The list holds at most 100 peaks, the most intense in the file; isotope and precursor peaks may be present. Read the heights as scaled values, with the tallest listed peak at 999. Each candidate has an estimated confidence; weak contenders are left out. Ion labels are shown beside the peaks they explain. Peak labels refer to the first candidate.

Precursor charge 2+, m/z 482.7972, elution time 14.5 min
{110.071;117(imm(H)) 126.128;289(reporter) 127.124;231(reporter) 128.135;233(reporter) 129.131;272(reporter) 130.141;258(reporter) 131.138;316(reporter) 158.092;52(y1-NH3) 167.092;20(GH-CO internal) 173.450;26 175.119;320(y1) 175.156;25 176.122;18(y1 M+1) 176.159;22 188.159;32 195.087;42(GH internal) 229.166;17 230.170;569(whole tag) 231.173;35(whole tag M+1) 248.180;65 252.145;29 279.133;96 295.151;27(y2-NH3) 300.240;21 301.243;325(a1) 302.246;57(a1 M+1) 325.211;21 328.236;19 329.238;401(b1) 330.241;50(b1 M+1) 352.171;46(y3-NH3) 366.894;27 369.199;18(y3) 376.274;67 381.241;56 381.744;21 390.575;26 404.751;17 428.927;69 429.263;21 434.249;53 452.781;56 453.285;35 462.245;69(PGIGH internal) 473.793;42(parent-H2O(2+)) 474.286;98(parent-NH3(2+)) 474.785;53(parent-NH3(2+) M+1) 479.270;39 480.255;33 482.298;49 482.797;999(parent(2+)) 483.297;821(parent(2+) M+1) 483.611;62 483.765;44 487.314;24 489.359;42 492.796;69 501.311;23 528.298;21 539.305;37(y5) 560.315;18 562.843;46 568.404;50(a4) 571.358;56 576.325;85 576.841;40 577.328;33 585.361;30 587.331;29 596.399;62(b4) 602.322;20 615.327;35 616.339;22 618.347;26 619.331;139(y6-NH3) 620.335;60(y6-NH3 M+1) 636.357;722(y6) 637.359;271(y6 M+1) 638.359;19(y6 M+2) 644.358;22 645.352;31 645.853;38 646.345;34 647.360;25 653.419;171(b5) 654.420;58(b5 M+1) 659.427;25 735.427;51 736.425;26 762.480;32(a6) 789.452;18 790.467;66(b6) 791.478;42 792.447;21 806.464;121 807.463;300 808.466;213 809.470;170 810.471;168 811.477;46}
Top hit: [+229.1629]-VPGIGHR
Probability correct: 90%
Alternative assignments: none
Mods: a TMT 6/10/11-plex tag on the N-terminus
Chemical formula: C40[13C]4H74N13[15N]O10
Calculated monoisotopic mass: 963.5817 Da
Explained intensity: 71%
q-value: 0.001
Observed mass: 963.580 Da
Residues the ladder does not order: G3-I4

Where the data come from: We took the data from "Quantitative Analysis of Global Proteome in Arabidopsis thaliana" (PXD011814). Biological source: Arabidopsis thaliana. Quantitative proteomics of Arabidopsis thaliana seedlings comparing the gr1 mutant with wild type. Samples were TMT 6-plex labelled, pooled and fractionated by high pH reverse-phase HPLC, so each run is one fraction of the mixed sample. Liquid nitrogen grinding, urea lysis, TCA precipitation, trypsin digestion, TMT 6-plex labelling, high pH RP-HPLC into 18 fractions, nanoLC-MS/MS on Q Exactive with EASY-nLC 1000. Experimental condition: material: seedling. Enzyme used for proteolysis: trypsin. For these measurements the instrument was Q Exactive and fragmentation was done by HCD.